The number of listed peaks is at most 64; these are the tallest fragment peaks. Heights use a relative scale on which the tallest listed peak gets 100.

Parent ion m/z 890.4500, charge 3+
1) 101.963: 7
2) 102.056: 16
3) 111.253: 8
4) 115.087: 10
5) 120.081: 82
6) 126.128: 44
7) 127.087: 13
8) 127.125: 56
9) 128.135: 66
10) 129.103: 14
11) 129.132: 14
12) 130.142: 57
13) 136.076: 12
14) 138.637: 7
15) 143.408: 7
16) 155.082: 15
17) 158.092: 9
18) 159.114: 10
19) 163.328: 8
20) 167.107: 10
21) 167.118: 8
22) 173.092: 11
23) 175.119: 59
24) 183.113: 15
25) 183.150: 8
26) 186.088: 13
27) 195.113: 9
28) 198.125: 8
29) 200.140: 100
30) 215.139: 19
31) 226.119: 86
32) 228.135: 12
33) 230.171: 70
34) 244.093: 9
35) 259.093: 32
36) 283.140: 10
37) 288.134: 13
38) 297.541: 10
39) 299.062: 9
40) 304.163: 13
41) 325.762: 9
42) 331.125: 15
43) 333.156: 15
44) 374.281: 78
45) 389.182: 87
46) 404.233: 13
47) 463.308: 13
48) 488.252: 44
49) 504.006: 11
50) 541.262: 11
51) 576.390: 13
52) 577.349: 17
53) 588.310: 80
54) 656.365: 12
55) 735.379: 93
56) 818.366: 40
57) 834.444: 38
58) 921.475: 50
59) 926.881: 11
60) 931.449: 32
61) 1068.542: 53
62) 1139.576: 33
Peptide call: NLPQYVSNELLEEAFSVFGQVER via the M+1 peak - 0.90
Theoretical neutral mass: 2667.3180 Da | Protein match: Non-POU domain-containing octamer-binding protein (NONO, Q15233) | Location: 154-176 | Protein's organism: Homo sapiens | Stretches of unproven order: N1-L2, P3-E13, G19-V21
Assigned peaks:
Imm-E	102.056
Imm-F	120.081
Imm-Y	136.076
y1-NH3	158.092
y1	175.119
a2	200.140
b2	228.135
y2	304.163
SNE internal	331.125
FGQ internal	333.156
PQY internal	389.182
PQYV internal	488.252
y5	588.310
y6	735.379
y7	834.444
y8	921.475
y9	1068.542
y10	1139.576

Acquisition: Sample: Homo sapiens. enzyme=trypsin. How were the ions fragmented? By HCD.